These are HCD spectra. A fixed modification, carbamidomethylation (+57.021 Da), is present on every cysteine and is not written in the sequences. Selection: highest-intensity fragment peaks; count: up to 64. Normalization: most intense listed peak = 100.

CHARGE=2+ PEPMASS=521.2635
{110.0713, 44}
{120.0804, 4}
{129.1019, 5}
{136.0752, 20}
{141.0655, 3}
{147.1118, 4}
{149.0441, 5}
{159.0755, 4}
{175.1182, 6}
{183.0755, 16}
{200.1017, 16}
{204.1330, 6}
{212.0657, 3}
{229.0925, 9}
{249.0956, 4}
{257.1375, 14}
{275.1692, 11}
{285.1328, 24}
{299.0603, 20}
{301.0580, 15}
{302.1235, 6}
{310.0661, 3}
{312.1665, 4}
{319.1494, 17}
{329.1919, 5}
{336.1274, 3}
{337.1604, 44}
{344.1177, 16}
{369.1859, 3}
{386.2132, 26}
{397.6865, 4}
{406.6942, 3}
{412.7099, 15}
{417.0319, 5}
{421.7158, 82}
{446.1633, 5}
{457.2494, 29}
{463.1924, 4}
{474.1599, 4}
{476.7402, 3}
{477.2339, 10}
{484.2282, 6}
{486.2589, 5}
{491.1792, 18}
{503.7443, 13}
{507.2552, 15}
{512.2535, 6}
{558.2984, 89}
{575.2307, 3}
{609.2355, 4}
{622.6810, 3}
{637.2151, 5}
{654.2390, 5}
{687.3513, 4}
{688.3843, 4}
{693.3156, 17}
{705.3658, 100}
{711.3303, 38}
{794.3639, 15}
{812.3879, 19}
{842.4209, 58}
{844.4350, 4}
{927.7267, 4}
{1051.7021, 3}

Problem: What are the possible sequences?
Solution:
1) AQHFTAGPGR (prob. 0.99)

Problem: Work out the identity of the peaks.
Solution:
110.0713 → immonium H
120.0804 → immonium F
175.1182 → y1
183.0755 → b2-NH3
200.1017 → b2
257.1375 → int. HF-CO
285.1328 → int. HF
312.1665 → y3-NH3
319.1494 → b3-H2O
329.1919 → y3
337.1604 → b3
369.1859 → y4-NH3
386.2132 → y4
412.7099 → y8-H2O++
421.7158 → y8++
457.2494 → y5
476.7402 → y9-H2O++
477.2339 → y9-NH3++
484.2282 → b4
512.2535 → prec-H2O++
558.2984 → y6
687.3513 → y7-H2O
705.3658 → y7
842.4209 → y8

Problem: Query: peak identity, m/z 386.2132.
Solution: m/z 386.2132 = y4; the last 4 residues (GPGR), charge 1+.

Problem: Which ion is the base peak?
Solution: The peak at m/z 705.3658 is the ion y7, which here means the last 7 residues (FTAGPGR), charge 1+.

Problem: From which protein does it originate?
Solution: tRNA (uracil-5-)-methyltransferase homolog A (TRMT2A, Q8IZ69), residues 350 to 359.

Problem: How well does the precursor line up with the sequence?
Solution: Against the calculated m/z of 521.2649, the error is -2.6 ppm.